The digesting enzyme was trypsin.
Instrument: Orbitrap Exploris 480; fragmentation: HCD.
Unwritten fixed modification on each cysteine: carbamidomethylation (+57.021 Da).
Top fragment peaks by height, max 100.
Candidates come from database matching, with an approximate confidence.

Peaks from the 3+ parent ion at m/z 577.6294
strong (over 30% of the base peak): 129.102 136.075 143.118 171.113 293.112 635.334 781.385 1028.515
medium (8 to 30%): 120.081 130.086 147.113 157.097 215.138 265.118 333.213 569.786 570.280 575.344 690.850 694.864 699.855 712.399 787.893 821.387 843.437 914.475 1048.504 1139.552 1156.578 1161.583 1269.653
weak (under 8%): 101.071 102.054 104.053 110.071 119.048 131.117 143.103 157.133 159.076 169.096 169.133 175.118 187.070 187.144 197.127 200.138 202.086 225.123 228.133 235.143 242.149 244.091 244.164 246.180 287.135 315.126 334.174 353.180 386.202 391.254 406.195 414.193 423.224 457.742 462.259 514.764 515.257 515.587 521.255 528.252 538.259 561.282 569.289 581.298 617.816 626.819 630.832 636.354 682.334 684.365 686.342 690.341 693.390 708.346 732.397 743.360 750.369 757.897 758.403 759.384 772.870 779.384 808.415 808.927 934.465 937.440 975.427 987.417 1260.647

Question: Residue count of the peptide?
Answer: 16 residues.

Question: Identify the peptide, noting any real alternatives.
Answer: GVGEGAVLNIMEEREK (99%)

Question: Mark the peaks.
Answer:
m/z 147.113: y1
m/z 690.341: y5
m/z 821.387: y6
m/z 934.465: y7
m/z 1048.504: y8
m/z 1161.583: y9
m/z 581.298: y9^2+
m/z 1260.647: y10
m/z 630.832: y10^2+
m/z 694.864: y12^2+
m/z 759.384: y13^2+
m/z 787.893: y14^2+
m/z 157.097: b2
m/z 570.280: b7
m/z 130.086: y1-NH3
m/z 686.342: y12-NH3^2+
m/z 750.369: y13-H2O^2+
m/z 779.384: y14-NH3^2+
m/z 129.102: a2
m/z 228.133: internal GAV
m/z 244.091: internal GEG
m/z 102.054: immonium E
m/z 104.053: immonium M
Likely co-fragmented peptide: AVYEIQNAMHLESVK [z=3] - b2 171.113, y2 246.180, y3 333.213, b3 334.174, y6 712.399, y7 843.437, y8 914.475, y9 1028.515, y10 1156.578, y11 1269.653